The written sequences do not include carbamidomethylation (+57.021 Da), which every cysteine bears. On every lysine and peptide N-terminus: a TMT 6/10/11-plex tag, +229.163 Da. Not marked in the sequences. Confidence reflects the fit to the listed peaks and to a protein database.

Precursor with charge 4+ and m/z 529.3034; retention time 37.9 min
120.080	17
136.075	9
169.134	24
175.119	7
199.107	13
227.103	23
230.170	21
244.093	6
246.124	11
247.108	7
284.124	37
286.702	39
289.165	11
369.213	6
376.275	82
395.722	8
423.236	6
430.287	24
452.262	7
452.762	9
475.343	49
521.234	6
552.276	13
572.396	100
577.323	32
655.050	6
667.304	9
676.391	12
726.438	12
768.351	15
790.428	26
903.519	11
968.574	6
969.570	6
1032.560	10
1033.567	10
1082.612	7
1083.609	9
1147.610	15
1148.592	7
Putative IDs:
- TVM[Oxidation]VNIENPEGIPVK - 99%
Modified residues: oxidation on M3; Chemical formula: C88[13C]8H162N20[15N]2O28S; Theoretical neutral mass: 2113.1859 Da; Mass error: -0.7 ppm; Matched intensity: 70%; Bond coverage: 9 of 14; Protein: Complement C3 (C3, P01024); Residues: 162-176; Observed mass: 2113.184 Da
Annotated peaks:
120.080	17 ?
136.075	9 ?
169.134	24 ?
175.119	7 ?
199.107	13 int PE-CO
227.103	23 int PE
230.170	21 cleaved tag
244.093	6 int EN
246.124	11 ?
247.108	7 ?
284.124	37 int PEG
286.702	39 y3(2+)
289.165	11 ?
369.213	6 ?
376.275	82 y1
395.722	8 ?
423.236	6 ?
430.287	24 b2
452.262	7 ?
452.762	9 ?
475.343	49 y2
521.234	6 ?
552.276	13 ?
572.396	100 y3
577.323	32 b3
655.050	6 ?
667.304	9 ?
676.391	12 b4
726.438	12 b5-CH4SO
768.351	15 ?
790.428	26 b5
903.519	11 b6
968.574	6 ?
969.570	6 ?
1032.560	10 b7
1033.567	10 b7+i
1082.612	7 ?
1083.609	9 ?
1147.610	15 ?
1148.592	7 ?

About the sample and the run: Source organism: Homo sapiens. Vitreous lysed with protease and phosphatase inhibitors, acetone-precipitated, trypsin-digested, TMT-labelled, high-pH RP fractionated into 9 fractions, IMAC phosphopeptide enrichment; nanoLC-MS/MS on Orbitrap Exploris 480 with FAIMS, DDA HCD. Experimental condition: material: vitreous humor. The protease here was trypsin. Spectra were acquired by HCD fragmentation; the instrument was Orbitrap Exploris 480.